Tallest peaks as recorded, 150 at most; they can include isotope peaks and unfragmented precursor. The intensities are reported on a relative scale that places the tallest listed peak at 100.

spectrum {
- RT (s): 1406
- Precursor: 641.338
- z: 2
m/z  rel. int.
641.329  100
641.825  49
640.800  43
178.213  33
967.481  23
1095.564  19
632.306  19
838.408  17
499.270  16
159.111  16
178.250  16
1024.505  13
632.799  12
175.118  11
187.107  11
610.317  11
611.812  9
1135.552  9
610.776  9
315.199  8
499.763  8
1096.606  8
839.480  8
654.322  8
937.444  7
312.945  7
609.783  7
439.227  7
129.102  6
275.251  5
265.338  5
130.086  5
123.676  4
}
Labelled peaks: nothing assigned
Best match: not identified

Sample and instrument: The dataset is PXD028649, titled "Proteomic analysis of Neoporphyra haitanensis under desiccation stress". The sample derives from Pyropia haitanensis. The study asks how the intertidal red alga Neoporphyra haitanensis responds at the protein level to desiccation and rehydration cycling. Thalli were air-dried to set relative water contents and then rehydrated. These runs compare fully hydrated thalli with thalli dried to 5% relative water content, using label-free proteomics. Recorded for this sample: material: thalli; treatment: desiccation to 5% relative water content. Digested with trypsin. Run on Orbitrap Fusion Lumos, fragmented with HCD.